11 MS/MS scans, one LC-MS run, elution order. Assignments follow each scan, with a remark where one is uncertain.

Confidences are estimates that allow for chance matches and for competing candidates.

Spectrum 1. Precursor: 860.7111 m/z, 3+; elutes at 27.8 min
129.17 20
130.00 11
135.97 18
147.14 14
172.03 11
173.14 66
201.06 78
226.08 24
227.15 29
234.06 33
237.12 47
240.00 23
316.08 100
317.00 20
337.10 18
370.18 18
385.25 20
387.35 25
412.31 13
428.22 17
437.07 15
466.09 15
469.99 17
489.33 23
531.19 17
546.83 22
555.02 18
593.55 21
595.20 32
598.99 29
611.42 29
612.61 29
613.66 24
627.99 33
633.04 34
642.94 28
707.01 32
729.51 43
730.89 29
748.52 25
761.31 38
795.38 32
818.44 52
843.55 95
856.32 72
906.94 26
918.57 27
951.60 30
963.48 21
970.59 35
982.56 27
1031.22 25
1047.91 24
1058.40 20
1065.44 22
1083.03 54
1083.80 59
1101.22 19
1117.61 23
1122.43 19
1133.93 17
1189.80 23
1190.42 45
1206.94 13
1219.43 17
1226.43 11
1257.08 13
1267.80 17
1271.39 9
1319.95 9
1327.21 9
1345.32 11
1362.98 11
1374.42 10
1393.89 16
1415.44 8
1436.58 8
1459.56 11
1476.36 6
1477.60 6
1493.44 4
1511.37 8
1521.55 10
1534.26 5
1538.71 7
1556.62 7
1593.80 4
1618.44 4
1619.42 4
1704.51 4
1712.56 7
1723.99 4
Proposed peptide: SLDVPESESDDSEPDESETKQQK as its M+1 isotope
Posterior probability: 99%
Could also be: nothing close
Chemical formula: C103H163N27O50
Explained peaks: b3 = 316.08, b2 = 201.06, a2 = 173.14, y19 2+ = 1083.03, y14 2+ = 818.44, y21 2+ = 1190.42, y6 = 761.31, y10 2+ = 595.20, y8 2+ = 489.33, y9 2+ = 546.83, y3-H2O = 385.25, y4 = 531.19, y1 = 147.14, y15-H2O = 1704.51

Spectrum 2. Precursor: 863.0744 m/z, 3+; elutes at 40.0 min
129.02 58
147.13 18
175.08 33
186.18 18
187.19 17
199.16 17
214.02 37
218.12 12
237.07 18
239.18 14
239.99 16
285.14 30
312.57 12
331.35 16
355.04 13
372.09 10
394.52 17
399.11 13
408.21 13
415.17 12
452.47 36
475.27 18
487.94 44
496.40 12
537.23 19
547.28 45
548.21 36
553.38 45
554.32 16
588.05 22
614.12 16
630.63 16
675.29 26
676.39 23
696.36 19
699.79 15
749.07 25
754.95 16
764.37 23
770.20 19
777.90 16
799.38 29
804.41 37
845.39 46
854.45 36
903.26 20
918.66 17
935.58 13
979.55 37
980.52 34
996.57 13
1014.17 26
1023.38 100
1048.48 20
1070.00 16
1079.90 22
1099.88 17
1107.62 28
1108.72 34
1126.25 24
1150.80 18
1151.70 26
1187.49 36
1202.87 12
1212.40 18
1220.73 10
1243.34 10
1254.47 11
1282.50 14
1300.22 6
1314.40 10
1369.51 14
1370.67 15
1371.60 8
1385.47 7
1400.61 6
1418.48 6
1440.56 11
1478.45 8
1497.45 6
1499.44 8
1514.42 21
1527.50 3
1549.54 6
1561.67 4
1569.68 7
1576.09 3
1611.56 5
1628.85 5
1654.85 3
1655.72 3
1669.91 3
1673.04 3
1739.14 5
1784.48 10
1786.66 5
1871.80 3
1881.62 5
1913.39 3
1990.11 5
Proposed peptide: VNASGISSSQSAQSAYEDEKPFQR as its M+1 isotope
Posterior probability: 98%
Could also be: nothing close
Chemical formula: C108H168N32O42
Explained peaks: y18 2+ = 1023.38, y4 = 547.28, y6 = 804.41, y17 2+ = 979.55, b2 = 214.02, y22 2+ = 1187.49, y1 = 175.08, b3 = 285.14, y21 2+ = 1151.70, y18-H2O 2+ = 1014.17, y5 = 675.29, y19 2+ = 1079.90, y8 = 1048.48, b16 2+ = 770.20, a2 = 186.18, y10 = 1282.50, y11 = 1369.51, b4-NH3 = 355.04, b4 = 372.09

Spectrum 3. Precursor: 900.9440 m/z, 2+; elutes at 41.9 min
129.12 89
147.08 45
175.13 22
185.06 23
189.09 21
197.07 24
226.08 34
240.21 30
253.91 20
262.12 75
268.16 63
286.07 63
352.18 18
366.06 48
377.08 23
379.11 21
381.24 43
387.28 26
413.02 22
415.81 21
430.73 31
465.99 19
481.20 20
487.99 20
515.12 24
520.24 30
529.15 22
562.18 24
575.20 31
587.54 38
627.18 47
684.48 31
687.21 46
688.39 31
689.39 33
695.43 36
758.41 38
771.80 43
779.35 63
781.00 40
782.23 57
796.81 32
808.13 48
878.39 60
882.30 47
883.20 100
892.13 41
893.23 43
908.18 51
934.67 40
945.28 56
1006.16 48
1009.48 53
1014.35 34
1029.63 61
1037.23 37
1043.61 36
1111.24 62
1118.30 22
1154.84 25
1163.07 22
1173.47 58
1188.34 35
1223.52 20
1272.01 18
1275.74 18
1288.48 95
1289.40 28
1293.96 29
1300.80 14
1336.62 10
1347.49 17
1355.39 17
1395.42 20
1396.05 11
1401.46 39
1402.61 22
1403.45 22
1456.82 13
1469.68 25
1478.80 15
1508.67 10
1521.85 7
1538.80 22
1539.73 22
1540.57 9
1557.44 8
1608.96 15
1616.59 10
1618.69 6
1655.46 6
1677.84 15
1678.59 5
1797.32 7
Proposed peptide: ALTLLDHEQVSSEDSR as its M+1 isotope
Posterior probability: 99%
Could also be: nothing close
Chemical formula: C74H122N22O30
Explained peaks: y11 = 1288.48, y2 = 262.12, b3 = 286.07, y7 = 779.35, b3-H2O = 268.16, y10 = 1173.47, b6 = 627.18, b4-H2O = 381.24, y12 = 1401.46, y10 2+ = 587.54, y11 isotope = 1289.40, b2 = 185.06, y3 = 377.08, b14 = 1538.80, y1 = 175.13, y12 isotope = 1402.61, b14 isotope = 1539.73, b14-NH3 = 1521.85

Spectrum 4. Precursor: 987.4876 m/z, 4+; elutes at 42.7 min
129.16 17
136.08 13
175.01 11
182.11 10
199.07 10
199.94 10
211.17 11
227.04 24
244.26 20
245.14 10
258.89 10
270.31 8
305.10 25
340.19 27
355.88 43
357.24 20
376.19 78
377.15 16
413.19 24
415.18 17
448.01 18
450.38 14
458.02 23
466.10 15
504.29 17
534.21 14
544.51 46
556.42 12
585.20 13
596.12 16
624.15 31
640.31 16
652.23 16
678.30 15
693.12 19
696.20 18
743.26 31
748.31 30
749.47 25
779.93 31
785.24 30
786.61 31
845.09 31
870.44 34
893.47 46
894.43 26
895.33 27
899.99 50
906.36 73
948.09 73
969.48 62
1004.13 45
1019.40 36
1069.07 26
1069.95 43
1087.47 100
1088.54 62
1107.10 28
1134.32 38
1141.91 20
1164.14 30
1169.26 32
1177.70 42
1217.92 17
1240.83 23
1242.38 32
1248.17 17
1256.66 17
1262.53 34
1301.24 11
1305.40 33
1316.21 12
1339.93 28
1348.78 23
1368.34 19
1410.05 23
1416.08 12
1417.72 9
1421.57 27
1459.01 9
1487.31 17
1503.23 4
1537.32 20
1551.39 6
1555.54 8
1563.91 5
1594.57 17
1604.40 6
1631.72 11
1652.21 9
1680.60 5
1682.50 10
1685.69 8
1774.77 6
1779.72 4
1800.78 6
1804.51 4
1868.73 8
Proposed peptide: KEPPREIEEATHHQEPQTESPSASYPLESQSVSIK as its M+1 isotope
Posterior probability: 50%
Could also be: nothing close
Explained peaks: y10 = 1087.47, b15 2+ = 906.36, y10 isotope = 1088.54, y10 2+ = 544.51, b18 2+ = 1069.95, b20 2+ = 1177.70, b19 2+ = 1134.32, y19 2+ or b17 2+ = 1019.40, b23 3+ = 870.44, b23 2+ = 1305.40, y7 = 748.31, b24 2+ = 1348.78, y1-H2O = 129.16, immonium Y = 136.08, b12 = 1417.72, b32 2+ = 1800.78

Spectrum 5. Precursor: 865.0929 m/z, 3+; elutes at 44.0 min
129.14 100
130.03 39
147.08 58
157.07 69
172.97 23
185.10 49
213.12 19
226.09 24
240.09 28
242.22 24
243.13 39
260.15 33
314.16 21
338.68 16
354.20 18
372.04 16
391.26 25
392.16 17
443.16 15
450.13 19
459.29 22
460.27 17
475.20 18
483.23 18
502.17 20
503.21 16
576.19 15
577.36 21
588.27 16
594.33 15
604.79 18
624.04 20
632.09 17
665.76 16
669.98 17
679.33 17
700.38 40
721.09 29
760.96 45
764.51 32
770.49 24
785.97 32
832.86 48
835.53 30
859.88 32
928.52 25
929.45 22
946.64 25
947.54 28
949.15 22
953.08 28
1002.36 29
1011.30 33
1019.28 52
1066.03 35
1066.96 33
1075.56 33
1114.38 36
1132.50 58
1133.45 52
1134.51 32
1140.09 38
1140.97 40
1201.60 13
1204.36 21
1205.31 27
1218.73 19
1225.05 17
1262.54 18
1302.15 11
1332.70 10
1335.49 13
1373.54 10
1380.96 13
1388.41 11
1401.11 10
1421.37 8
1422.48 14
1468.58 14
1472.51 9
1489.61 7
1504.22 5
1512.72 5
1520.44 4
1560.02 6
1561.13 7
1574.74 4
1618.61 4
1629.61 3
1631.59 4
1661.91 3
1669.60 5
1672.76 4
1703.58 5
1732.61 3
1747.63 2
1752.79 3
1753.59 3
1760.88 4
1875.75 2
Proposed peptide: ALEEKENEFQNKLQEQNEMIK as its M+1 isotope
Posterior probability: 99%
Could also be: nothing close
Chemical formula: C110H178N30O40S
Explained peaks: y1-H2O = 129.14, a2 = 157.07, y9 = 1132.50, y1 = 147.08, y8 = 1019.28, y9 isotope = 1133.45, b2 = 185.10, b6 = 700.38, y2-NH3 = 243.13, y18 2+ = 1140.09, y17 2+ = 1075.56, y16 2+ = 1011.30, y2 = 260.15, y8-NH3 or y16-H2O 2+ = 1002.36, y3 = 391.26, y2-H2O = 242.22, b3 = 314.16, y19 2+ = 1204.36, y11-NH3 2+ or y11-H2O 2+ = 679.33, b4 = 443.16, b11 = 1332.70, y14-H2O = 1760.88

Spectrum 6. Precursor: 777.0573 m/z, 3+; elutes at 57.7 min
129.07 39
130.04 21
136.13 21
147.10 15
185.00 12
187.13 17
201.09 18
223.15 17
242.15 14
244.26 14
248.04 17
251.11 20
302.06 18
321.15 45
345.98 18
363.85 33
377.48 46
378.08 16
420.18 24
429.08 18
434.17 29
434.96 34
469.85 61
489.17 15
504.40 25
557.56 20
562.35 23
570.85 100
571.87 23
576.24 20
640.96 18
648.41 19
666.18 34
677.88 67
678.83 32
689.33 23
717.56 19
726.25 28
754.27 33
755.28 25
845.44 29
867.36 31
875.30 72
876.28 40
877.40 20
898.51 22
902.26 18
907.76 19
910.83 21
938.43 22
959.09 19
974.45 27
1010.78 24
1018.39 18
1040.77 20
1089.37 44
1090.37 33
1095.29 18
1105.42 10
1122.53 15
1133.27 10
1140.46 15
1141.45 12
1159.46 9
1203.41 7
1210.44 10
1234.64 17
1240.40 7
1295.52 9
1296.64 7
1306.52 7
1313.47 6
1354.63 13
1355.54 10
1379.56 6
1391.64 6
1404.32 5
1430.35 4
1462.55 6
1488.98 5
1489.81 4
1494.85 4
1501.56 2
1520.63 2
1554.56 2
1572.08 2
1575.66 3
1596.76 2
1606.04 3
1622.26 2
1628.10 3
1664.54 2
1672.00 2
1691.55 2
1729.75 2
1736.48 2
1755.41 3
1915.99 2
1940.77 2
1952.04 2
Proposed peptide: MREHSLLASDVDVGELAQETK as its M+1 isotope
Posterior probability: 99%
Could also be: nothing close
Chemical formula: C97H162N28O36S
Explained peaks: b10 2+ = 570.85, y8 = 875.30, b12 2+ = 677.88, b8 2+ = 469.85, b6 2+ = 377.48, b5 2+ = 321.15, y10 = 1089.37, y8 isotope = 876.28, y1-H2O = 129.07, y10 isotope = 1090.37, b6 = 754.27, b7 = 867.36, b7 2+ = 434.17, a6 = 726.25, y9 = 974.45, b14 3+ or b9-H2O 2+ = 504.40, y6 = 689.33, b8 = 938.43, y5 = 576.24, b19 2+ = 1040.77, y2 = 248.04, y1 = 147.10, b10 = 1140.46, b12 = 1354.63, b10 isotope = 1141.45, b12 isotope = 1355.54

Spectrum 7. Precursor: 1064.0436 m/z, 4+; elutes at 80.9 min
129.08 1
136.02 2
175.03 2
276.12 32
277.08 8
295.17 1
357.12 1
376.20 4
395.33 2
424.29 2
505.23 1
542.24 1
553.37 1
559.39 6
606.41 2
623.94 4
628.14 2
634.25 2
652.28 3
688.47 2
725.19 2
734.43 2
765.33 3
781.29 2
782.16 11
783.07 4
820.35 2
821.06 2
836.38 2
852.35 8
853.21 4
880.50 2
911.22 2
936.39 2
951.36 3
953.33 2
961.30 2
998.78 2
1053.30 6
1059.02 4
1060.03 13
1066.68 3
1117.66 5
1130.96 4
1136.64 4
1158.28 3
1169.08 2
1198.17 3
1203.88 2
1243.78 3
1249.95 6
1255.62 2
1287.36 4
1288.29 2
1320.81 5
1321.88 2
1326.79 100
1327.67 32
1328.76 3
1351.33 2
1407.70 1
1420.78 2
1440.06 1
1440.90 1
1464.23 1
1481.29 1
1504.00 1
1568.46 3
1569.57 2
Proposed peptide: IYVISAAEPRLPLQLEDAVRPETEGEEEGRATVNQDTR as its M+1 isotope
Posterior probability: 90%
Could also be: nothing close
Chemical formula: C181H295N53O65
Explained peaks: b36 3+ = 1326.79, y2 = 276.12, y21 3+ = 782.16, y10 = 1117.66, b3 = 376.20, y11 2+ = 623.94, y24 2+ = 1351.33

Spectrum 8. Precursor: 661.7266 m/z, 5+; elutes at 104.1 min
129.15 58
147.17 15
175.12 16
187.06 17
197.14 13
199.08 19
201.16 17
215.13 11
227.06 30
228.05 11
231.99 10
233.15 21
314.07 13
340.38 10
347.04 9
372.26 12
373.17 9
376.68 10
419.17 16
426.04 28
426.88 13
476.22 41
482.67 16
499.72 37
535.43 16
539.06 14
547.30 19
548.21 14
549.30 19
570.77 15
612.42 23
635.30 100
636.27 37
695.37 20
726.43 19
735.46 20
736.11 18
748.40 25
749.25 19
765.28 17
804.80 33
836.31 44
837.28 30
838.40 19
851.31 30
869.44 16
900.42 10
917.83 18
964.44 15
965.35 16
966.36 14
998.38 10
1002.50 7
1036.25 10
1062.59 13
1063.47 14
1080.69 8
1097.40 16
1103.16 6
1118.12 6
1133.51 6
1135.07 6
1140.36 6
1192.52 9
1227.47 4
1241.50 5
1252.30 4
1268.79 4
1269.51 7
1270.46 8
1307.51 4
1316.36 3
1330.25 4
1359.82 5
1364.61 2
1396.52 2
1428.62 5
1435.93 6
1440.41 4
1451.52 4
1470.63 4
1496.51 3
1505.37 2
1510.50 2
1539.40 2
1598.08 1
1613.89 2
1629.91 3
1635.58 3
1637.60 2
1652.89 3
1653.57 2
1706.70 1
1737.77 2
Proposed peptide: SQDHFHVFVGDLSPEISTDDIKAAFAPFGR as its M+1 isotope
Posterior probability: 99%
Could also be: nothing close
Chemical formula: C150H219N39O46
Explained peaks: b11 2+ = 635.30, y8 = 836.31, y4 = 476.22, b8 2+ = 499.72, y15 2+ = 804.80, b7 = 851.31, y8 isotope = 837.28, b7 2+ = 426.04, y14 2+ or y7-NH3 = 748.40, y17 3+ = 612.42, b13 2+ = 735.46, b9 2+ = 549.30, b2-NH3 = 199.08, y5 = 547.30, y17 2+ = 917.83, y7 = 765.28, y16 2+ = 869.44, y9 2+ = 482.67, b9 = 1097.40, y1 = 175.12, y9 = 964.44, b3-NH3 = 314.07, y2-NH3 = 215.13, b8 = 998.38, b6 2+ = 376.68, y2 = 231.99, y11 = 1192.52, b23 2+ = 1270.46, b11 = 1269.51, a11 = 1241.50, b13-H2O = 1451.52, y12 = 1307.51, y23 2+ = 1227.47, b12-H2O = 1364.61, y16 = 1737.77

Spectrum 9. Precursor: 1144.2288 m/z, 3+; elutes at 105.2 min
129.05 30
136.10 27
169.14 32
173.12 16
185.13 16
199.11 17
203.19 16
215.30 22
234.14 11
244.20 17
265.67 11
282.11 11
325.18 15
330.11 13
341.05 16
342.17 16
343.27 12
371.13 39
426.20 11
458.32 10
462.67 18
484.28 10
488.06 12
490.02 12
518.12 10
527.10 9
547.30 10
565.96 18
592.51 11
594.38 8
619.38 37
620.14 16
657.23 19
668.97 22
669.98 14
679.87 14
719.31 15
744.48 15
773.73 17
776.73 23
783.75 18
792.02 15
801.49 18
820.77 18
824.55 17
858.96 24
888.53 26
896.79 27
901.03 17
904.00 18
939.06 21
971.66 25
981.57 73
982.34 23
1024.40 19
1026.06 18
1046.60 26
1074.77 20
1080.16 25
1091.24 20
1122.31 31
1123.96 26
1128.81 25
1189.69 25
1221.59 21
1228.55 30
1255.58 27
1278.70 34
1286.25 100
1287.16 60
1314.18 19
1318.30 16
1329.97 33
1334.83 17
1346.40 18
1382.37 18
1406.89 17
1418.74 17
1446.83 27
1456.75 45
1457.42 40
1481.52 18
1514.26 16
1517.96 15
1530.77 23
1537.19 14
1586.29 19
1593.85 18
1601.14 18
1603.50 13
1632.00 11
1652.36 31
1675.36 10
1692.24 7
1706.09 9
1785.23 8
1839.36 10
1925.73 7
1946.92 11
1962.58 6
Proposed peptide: VRREEAFPHDVINVLADAPNPDDPEDFPALA as its M+1 isotope
Posterior probability: 90%
Could also be: nothing close
Chemical formula: C152H229N41O50
Explained peaks: b23 2+ = 1286.25, b17 2+ = 981.57, b26 2+ = 1456.75, y4 = 371.13, b10 2+ = 619.38, b9 or b20 2+ = 1122.31, b22 2+ = 1228.55, b15 2+ or b7 = 888.53, b26 3+ = 971.66, b11 2+ = 668.97, b24 2+ = 1334.83, y2 = 203.19, y2-H2O = 185.13, y5 = 518.12

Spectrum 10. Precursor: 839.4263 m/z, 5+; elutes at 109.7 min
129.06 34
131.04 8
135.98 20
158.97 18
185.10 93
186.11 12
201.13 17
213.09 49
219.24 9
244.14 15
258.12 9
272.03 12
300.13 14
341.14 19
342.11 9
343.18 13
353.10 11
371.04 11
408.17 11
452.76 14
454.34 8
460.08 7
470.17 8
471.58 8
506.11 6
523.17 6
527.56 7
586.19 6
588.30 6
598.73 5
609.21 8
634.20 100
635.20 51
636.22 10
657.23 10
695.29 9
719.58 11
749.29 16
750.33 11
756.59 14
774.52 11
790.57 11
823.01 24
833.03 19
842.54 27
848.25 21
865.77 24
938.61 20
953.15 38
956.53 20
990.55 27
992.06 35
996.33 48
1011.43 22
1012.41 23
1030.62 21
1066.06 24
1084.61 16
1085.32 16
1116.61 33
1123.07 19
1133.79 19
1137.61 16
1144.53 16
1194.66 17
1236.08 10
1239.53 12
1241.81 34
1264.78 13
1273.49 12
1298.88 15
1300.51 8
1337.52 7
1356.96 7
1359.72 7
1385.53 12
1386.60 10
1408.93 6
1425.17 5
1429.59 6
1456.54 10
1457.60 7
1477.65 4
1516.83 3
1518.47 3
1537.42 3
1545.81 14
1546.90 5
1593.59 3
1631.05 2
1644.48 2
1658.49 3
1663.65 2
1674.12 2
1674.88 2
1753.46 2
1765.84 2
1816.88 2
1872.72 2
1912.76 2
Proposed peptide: VLSAVGDAIDHLDNVKGSLHDLSELHAFNLYVDPENFK as its M+1 isotope
Posterior probability: 95%
Could also be: nothing close
Chemical formula: C188H287N49O60 | Species: Xenopus laevis
Explained peaks: y5 = 634.20, a2 = 185.10, y5 isotope = 635.20, b2 = 213.09, b19 2+ = 953.15, y33 3+ = 1241.81, y1-H2O = 129.06, b20-H2O 2+ = 1012.41, y8 = 1011.43, y7 = 848.25, immonium Y = 135.98, y29 3+ = 1123.07, y28 3+ = 1084.61, y19 2+ = 1144.53, y6 = 749.29, b3 = 300.13, a4 = 343.18, y22 2+ = 1273.49, y11 = 1385.53, a3 = 272.03, b4-H2O = 353.10, b4 = 371.04, y3 = 408.17, y12 = 1456.54, b8-H2O = 695.29, b5 = 470.17, y23 2+ = 1337.52, b26-H2O 2+ = 1359.72, y12 isotope = 1457.60, y8 2+ = 506.11, b28 2+ = 1477.65, y13 = 1593.59

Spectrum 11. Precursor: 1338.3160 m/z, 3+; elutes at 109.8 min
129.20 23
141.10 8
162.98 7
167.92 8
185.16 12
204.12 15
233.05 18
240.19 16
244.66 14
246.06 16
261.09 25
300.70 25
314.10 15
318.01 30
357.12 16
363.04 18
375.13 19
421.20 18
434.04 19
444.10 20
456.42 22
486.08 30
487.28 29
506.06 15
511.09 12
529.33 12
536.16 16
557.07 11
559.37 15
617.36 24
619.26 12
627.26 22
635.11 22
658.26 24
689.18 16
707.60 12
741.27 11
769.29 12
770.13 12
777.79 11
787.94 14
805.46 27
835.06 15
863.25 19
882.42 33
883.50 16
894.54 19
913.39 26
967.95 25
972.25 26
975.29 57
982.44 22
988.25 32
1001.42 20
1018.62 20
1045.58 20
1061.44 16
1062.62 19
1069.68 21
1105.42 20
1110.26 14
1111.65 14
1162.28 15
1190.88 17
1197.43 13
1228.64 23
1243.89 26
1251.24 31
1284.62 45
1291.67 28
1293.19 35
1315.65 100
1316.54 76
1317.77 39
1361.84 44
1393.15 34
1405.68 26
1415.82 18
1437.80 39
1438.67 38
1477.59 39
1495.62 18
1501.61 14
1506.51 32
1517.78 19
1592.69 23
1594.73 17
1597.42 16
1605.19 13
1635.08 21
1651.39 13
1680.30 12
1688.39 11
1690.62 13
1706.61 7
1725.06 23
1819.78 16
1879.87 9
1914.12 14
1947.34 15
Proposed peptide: MNPYPVPEHLDNVPTTSGIPYGMSVPLDESNLIADTK as its M+1 isotope
Posterior probability: 85%
Could also be: nothing close
Chemical formula: C177H275N43O59S2
Explained peaks: y12 = 1315.65, y12 isotope = 1316.54, y18 2+ or b18 2+ = 975.29, b11 = 1293.19, b13 = 1506.51, y12 2+ = 658.26, y10 = 1105.42, y4 = 434.04, y3 = 363.04, b22 2+ = 1190.88, b2 = 246.06, b4 = 506.06, b21 2+ = 1162.28, y14 = 1501.61, b3-H2O 2+ = 162.98

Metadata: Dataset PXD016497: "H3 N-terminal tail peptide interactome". Material from Xenopus laevis was analysed. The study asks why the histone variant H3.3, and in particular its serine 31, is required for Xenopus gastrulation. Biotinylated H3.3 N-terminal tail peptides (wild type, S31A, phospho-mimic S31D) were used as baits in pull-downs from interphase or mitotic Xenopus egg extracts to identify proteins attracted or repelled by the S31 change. The sample: material: egg extract; extract: biotinylated H3.3 N-terminal tail peptide pull-down, streptavidin beads. Protease: trypsin. Data were collected with HCD fragmentation on Orbitrap Fusion. Fragment tolerance: 0.5 m/z.